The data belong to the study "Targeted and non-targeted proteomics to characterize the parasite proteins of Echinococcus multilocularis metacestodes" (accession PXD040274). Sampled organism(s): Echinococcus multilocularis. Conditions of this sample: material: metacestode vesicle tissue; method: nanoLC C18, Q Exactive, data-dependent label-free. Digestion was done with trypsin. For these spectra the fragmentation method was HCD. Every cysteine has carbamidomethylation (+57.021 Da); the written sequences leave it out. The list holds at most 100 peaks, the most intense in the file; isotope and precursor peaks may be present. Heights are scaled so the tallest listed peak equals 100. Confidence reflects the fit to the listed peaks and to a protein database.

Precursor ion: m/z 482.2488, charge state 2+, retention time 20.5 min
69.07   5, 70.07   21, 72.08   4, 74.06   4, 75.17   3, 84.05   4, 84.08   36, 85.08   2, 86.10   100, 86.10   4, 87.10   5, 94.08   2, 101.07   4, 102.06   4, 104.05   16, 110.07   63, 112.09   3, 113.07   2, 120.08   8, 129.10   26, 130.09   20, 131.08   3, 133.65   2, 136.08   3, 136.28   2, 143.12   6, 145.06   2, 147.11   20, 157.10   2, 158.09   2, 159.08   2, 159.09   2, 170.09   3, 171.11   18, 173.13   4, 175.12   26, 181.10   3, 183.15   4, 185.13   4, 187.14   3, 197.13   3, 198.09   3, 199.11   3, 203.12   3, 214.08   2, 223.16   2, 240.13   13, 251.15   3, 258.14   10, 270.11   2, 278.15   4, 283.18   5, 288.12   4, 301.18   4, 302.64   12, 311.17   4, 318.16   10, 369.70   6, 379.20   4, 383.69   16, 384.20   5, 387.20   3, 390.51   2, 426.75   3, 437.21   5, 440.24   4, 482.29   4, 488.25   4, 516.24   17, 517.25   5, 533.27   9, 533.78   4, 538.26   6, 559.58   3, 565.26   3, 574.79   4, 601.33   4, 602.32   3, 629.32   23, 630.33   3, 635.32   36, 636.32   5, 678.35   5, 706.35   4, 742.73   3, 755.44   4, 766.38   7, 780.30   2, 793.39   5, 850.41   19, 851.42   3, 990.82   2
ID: IGSAPTFDR [very high, 99%]
Elemental formula: C42H66N12O14
Monoisotopic mass: 962.4821 Da
Explained intensity: 41%
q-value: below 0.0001
Taxon: Echinococcus multilocularis
Explained peaks:
- imm P, 70.07
- imm T, 74.06
- imm L/I, 86.10
- imm L/I+i, 87.10
- imm R-NH3, 112.09
- imm F, 120.08
- a2, 143.12
- y1-NH3, 158.09
- b2, 171.11
- y1, 175.12
- b3-H2O, 240.13
- b3, 258.14
- b4-H2O, 311.17
- y5^2, 318.16
- y3, 437.21
- y4, 538.26
- y5, 635.32
- y5+i, 636.32
- y6, 706.35
- y7, 793.39
- y8, 850.41
- y8+i, 851.42